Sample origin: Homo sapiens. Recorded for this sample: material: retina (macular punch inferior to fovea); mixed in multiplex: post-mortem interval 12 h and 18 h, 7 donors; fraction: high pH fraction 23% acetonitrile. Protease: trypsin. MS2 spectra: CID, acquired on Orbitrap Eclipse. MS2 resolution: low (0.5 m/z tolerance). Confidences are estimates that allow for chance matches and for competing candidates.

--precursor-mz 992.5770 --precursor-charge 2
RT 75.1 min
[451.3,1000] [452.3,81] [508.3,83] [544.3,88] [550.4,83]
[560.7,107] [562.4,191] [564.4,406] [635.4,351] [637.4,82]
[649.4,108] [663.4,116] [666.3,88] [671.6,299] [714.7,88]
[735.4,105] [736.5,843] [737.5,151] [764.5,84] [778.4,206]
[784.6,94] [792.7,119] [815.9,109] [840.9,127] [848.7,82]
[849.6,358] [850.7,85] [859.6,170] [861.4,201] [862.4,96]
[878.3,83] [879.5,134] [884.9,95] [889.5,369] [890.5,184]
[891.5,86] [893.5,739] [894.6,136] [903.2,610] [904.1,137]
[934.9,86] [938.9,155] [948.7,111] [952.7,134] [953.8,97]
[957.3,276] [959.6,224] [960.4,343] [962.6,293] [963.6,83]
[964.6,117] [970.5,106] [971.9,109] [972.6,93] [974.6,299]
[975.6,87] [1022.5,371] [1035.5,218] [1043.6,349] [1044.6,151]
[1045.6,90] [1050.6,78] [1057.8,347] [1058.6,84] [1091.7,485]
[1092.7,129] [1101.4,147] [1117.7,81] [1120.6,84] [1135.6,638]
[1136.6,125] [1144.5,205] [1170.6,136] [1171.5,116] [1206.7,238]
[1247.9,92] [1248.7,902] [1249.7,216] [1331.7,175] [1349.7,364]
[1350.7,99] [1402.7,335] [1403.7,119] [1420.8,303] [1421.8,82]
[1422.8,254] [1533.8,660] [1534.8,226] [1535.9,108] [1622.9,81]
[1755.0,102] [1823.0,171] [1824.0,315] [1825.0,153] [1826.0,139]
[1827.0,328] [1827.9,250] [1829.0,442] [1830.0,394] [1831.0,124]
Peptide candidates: {"(tmtpro)-GSISEDELITAIK(tmtpro)": "99%"}
Monoisotopic mass: 1983.1385 Da | Error: +0.5 ppm | Intensity explained: 51% | From protein: Reticulon-1 (RTN1, Q16799) | Position in protein: 349-361 | Protein's organism: Homo sapiens | Observed mass: 1983.139 Da | Residues whose order the peaks leave open: none
Fragment annotation:
* 451.3 = y1
* 564.4 = y2
* 635.4 = y3
* 736.5 = y4
* 849.6 = y5
* 962.6 = y6
* 1091.7 = y7
* 1206.7 = y8
* 1422.8 = y10
* 1535.9 = y11
* 1622.9 = y12
* 562.4 = b3
* 649.4 = b4
* 778.4 = b5
* 893.5 = b6
* 1022.5 = b7
* 1135.6 = b8
* 1248.7 = b9
* 1349.7 = b10
* 1420.8 = b11
* 1533.8 = b12
* 544.3 = b3-H2O
* 1117.7 = b8-H2O
* 1331.7 = b10-H2O
* 1402.7 = b11-H2O
* 452.3 = y1 iso1
* 737.5 = y4 iso1
* 850.7 = y5 iso1
* 894.6 = b6 iso1
* 963.6 = y6 iso1
* 1092.7 = y7 iso1
* 1136.6 = b8 iso1
* 1249.7 = b9 iso1
* 1350.7 = b10 iso1
* 1403.7 = b11-H2O iso1
* 1421.8 = b11 iso1
* 1534.8 = b12 iso1